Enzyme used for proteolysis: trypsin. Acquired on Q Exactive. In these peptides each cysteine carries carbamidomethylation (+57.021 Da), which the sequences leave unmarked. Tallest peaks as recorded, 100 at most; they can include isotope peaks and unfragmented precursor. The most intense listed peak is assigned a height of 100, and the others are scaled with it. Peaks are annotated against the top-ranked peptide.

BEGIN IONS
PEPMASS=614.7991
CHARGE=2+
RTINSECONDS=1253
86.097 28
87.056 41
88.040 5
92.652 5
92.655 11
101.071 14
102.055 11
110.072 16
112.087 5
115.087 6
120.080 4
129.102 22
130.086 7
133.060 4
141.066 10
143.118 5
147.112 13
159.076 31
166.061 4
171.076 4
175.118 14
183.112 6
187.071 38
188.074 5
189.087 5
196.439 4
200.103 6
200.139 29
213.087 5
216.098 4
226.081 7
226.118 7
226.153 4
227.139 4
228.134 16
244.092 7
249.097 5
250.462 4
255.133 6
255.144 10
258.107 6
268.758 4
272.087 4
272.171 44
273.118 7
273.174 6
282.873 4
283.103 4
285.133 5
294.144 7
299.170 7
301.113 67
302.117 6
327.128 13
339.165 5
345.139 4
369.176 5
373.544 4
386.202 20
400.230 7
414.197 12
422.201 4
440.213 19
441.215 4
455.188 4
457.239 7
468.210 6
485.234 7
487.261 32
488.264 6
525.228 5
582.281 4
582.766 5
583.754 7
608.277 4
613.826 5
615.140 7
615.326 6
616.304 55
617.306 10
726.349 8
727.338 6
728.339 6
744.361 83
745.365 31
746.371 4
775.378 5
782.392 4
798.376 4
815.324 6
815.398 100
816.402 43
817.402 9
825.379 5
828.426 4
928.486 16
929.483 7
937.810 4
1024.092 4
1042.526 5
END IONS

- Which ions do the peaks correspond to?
  y1 +R 175.118
y2 +P 272.171
y3 +Q 400.230
y4 +S 487.261
y6 +QE 744.361
y7 +A 815.398
y8 +L 928.486
y9 +N 1042.526
b2 +GE 187.071
b3 +N 301.113
b4 +L 414.197
b5 +A 485.234
y2-NH3 255.144
y6-H2O 726.349
y6-NH3 727.338
y7-NH3 798.376
b3-H2O 283.103
b5-NH3 468.210
a2 159.076
a3 273.118
a4 386.202
a5 457.239
internal AQ 200.103
internal NL-CO 200.139
internal SQ 216.098
internal EN-H2O 226.081
internal QP 226.118
internal NL 228.134
internal EN 244.092
internal QE 258.107
internal NLA 299.170
internal QES-H2O 327.128
internal QES 345.139
immonium L/I 86.097
immonium N 87.056
immonium Q 101.071
immonium E 102.055
immonium R-NH3 112.087
b2 iso1 188.074
y2 iso1 273.174
b3 iso1 302.117
y4 iso1 488.264
y6-NH3 iso1 728.339
y6 iso1 745.365
y6 iso2 746.371
y7 iso1 816.402
y7 iso2 817.402
y8 iso1 929.483

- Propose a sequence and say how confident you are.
  GENLAQESQPR
P(correct): 99%

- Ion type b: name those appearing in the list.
  b2, b3, b4 and b5.

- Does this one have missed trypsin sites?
  No site was missed.

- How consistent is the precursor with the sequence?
  Taking 614.7995 as the calculated m/z, the error equals -0.6 ppm.